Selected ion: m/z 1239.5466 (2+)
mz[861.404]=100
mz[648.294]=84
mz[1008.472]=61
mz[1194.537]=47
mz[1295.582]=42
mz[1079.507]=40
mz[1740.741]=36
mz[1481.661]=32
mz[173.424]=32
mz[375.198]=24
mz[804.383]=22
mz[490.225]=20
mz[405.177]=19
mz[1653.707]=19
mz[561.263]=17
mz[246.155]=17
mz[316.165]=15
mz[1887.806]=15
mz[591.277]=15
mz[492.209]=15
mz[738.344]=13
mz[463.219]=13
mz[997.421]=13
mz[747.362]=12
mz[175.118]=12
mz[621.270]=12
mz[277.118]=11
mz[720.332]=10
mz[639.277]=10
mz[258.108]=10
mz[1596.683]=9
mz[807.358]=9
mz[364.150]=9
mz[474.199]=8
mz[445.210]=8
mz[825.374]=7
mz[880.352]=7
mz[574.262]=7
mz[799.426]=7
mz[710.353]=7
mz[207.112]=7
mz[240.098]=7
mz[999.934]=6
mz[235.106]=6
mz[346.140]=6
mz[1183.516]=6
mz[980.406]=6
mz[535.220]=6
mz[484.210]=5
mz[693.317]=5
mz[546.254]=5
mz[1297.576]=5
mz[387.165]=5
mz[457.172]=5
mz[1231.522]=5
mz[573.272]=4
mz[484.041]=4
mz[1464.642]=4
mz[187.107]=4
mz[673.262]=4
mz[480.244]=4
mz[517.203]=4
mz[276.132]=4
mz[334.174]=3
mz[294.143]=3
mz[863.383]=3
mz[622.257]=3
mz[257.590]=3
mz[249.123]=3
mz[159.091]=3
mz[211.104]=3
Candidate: VSFEQFSGDWTDAFGGVSADEAR
P(correct): 0.99
Could also be: none
Modifications: none
Precursor mass error: +0.6 ppm
Bond coverage: 21 of 22
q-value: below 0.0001
Protein match: dUTP diphosphatase (dut, C0CXR0)
Order not fixed by the main ion series: V1-S2
Assignments: 175.118: y(1) | 246.155: y(2) | 375.198: y(3) | 490.225: y(4) | 561.263: y(5) | 648.294: y(6) | 747.362: y(7) | 804.383: y(8) | 861.404: y(9) | 1008.472: y(10) | 1079.507: y(11) | 1194.537: y(12) | 1295.582: y(13) | 1481.661: y(14) | 1596.683: y(15) | 1653.707: y(16) | 1740.741: y(17) | 1887.806: y(18) | 187.107: b(2) | 334.174: b(3) | 463.219: b(4) | 591.277: b(5) | 738.344: b(6) | 825.374: b(7) | 997.421: b(9) | 1464.642: y(14)-17 | 999.934: y(19)-17^2+ | 316.165: b(3)-18 | 445.210: b(4)-18 | 573.272: b(5)-18 | 720.332: b(6)-18 | 807.358: b(7)-18 | 980.406: b(9)-17 | 710.353: a(6) | 207.112: int(SF-28) | 235.106: int(SF) | 240.098: int(EQ-18) | 249.123: int(FE-28) | 258.108: int(EQ) | 276.132: int(QF) | 277.118: int(FE) | 346.140: int(SFE-18) | 364.150: int(SFE) | 387.165: int(FEQ-18) | 405.177: int(FEQ) | 474.199: int(WTDA) | 492.209: int(SFEQ) | 159.091: imm. W

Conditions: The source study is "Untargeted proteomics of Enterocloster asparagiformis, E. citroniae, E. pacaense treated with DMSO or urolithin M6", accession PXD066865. The sample: material: cell lysate; treatment: vehicle (DMSO); time: 4 h. Protease for the digest: trypsin. Acquired on Orbitrap Fusion.